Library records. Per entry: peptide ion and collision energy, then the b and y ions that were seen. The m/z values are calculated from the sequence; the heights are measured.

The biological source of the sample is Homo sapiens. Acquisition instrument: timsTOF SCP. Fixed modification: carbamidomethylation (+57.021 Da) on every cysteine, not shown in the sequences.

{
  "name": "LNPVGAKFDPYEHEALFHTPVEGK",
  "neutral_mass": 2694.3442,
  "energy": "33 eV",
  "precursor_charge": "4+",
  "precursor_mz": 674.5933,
  "mz_values": [325.19,529.30,630.35,682.85,767.40,942.50,1136.56],
  "intensity_values": [0.253,1.000,0.575,0.822,0.471,0.626,0.362],
  "ann": ["b3","y5","y6","y12++","y7","b9","y20++"]
}

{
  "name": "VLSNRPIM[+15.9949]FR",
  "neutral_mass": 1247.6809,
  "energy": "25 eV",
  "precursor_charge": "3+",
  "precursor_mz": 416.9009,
  "mz_values": [322.19,340.18,469.22,475.26,518.77,575.31,679.36],
  "intensity_values": [0.352,0.324,0.177,0.328,1.000,0.437,0.225],
  "ann": ["y2","y5++","y3","y7++","y8++","y9++","y5"]
}

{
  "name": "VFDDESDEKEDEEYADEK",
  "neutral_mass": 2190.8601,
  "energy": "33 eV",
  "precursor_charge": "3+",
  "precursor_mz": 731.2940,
  "mz_values": [247.14,276.16,362.17,477.20,606.24,625.28,692.79,754.33,793.82,808.30,858.34,915.86,937.34,973.37,998.39,1046.90,1127.44],
  "intensity_values": [0.506,0.814,0.795,0.295,0.385,0.539,0.519,0.385,1.000,0.519,0.564,0.724,0.429,0.506,0.154,0.513,0.346],
  "ann": ["b2","y2","b3","b4","b5","y5","y11++","y6","y13++","b7","y14++","y15++","b8","y16++","y8","y17++","y9"]
}

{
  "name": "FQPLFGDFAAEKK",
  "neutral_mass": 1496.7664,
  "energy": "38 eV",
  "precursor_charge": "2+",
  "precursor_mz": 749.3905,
  "mz_values": [275.21,276.13,373.19,404.25,475.29,486.27,546.32,633.34,693.39,808.42,865.44,1012.51,1125.59,1222.65],
  "intensity_values": [0.798,0.388,0.814,0.659,0.287,0.504,0.550,0.341,0.442,0.512,1.000,0.713,0.070,0.674],
  "ann": ["y2","b2","b3","y3","y4","b4","y5","b5","y6","y7","y8","y9","y10","y11"]
}

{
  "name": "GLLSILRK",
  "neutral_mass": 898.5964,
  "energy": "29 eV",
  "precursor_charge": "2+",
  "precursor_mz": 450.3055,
  "mz_values": [284.20,303.21,416.30,529.38,616.41,729.50],
  "intensity_values": [0.381,0.279,0.334,0.446,0.783,1.000],
  "ann": ["b3","y2","y3","y4","y5","y6"]
}

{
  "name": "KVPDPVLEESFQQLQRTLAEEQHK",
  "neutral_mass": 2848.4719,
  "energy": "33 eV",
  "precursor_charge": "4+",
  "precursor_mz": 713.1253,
  "mz_values": [440.25,537.30,636.37,740.90,741.35,749.46,804.93,805.92,878.46,921.98,998.53,1107.56],
  "intensity_values": [0.645,0.686,0.463,1.000,0.537,0.579,0.785,0.834,0.827,0.983,0.744,0.777],
  "ann": ["b4","b5","b6","y12++","y6","b7","y13++","b14++","y14++","y15++","b17++","y18++"]
}

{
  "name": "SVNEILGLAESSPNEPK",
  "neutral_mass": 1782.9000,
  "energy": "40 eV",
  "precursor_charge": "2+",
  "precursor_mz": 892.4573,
  "mz_values": [244.17,373.21,430.19,487.25,543.28,584.30,656.36,671.34,713.38,758.37,826.47,887.41,897.50,958.45,1026.55,1071.53,1128.55,1241.64,1354.72],
  "intensity_values": [0.402,0.274,0.868,0.579,0.495,1.000,0.314,0.412,0.255,0.323,0.260,0.534,0.284,0.461,0.368,0.373,0.323,0.304,0.279],
  "ann": ["y2","y3","b4","y4","b5","y5","b6","y6","b7","y7","b8","y8","b9","y9","b10","y10","y11","y12","y13"]
}

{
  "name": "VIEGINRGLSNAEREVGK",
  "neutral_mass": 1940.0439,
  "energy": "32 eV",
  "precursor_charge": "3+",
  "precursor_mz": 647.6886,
  "mz_values": [399.22,420.24,451.74,495.25,577.32,677.36,788.43,800.43,864.95,921.50],
  "intensity_values": [0.467,0.944,0.817,0.355,0.645,0.250,0.439,1.000,0.683,0.355],
  "ann": ["b4","b8++","y8++","y9++","b11++","b13++","y7","y15++","y16++","y17++"]
}

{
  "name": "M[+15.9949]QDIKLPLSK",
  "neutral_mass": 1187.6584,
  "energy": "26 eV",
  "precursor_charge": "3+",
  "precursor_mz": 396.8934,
  "mz_values": [234.14,347.23,391.13,399.78,444.28,457.29,557.37,685.46],
  "intensity_values": [0.645,0.118,0.807,0.108,0.709,0.484,1.000,0.893],
  "ann": ["y2","y3","b3","y7++","y4","y8++","y5","y6"]
}

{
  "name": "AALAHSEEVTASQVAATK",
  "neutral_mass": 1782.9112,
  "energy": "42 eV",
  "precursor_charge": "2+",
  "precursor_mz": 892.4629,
  "mz_values": [248.16,256.17,390.23,464.26,489.30,551.29,617.36,680.34,704.39,809.38,876.48,908.45,975.55,1080.53,1104.59,1233.63],
  "intensity_values": [0.364,0.391,0.450,0.424,1.000,0.689,0.464,0.749,0.238,0.537,0.517,0.073,0.344,0.503,0.537,0.212],
  "ann": ["y2","b3","y4","b5","y5","b6","y6","b7","y7","b8","y9","b9","y10","b11","y11","y12"]
}

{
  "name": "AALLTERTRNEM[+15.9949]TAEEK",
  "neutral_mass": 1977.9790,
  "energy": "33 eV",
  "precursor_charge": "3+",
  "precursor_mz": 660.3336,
  "mz_values": [256.17,276.16,369.25,405.20,476.24,563.82,577.28,628.34,724.32,787.90,852.42,862.42,916.94,918.96],
  "intensity_values": [0.510,0.653,0.640,0.789,0.476,0.946,0.640,0.749,0.660,0.551,0.762,0.503,1.000,0.619],
  "ann": ["b3","y2","b4","y3","y4","b10++","y5","b11++","y6","b14++","b15++","y14++","b16++","y15++"]
}